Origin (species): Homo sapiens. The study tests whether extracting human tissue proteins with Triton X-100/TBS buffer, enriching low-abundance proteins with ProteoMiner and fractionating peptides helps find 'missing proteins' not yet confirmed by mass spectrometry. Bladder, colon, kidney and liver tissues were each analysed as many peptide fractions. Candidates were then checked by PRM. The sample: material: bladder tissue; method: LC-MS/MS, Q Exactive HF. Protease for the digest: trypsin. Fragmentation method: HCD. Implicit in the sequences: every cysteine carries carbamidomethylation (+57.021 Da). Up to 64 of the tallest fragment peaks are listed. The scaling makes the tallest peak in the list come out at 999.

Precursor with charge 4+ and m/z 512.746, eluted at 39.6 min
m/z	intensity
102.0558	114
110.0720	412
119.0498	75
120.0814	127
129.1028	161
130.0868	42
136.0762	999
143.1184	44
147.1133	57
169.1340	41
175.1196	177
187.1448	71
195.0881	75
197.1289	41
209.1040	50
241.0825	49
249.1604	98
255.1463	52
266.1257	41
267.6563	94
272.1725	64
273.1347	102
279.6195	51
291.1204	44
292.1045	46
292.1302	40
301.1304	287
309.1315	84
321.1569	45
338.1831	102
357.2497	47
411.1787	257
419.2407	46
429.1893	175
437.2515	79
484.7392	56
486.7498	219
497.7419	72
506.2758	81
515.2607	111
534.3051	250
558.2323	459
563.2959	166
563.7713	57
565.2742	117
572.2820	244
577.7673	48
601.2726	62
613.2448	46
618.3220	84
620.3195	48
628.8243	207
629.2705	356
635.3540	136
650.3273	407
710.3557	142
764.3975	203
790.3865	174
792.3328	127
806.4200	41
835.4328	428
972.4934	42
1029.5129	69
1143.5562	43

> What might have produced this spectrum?
HYQEAYLNGHAETPVYR
Assignment confidence: 0.99

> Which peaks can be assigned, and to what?
175.12 (y1) | 338.18 (y2) | 437.25 (y3) | 534.31 (y4) | 267.66 (y4^2+) | 635.35 (y5) | 764.40 (y6) | 835.43 (y7) | 972.49 (y8) | 486.75 (y8^2+) | 1029.51 (y9) | 515.26 (y9^2+) | 1143.56 (y10) | 572.28 (y10^2+) | 628.82 (y11^2+) | 710.36 (y12^2+) | 301.13 (b2) | 429.19 (b3) | 558.23 (b4) | 279.62 (b4^2+) | 629.27 (b5) | 792.33 (b6) | 321.16 (y2-NH3) | 419.24 (y3-H2O) | 618.32 (y5-NH3) | 563.77 (y10-NH3^2+) | 411.18 (b3-H2O) | 273.13 (a2) | 601.27 (a5) | 169.13 (int. PV-CO) | 195.09 (int. GH) | 197.13 (int. PV) | 209.10 (int. HA) | 266.13 (int. GHA) | 292.13 (int. YQ) | 309.13 (int. NGH) | 102.06 (immonium E) | 110.07 (immonium H) | 136.08 (immonium Y)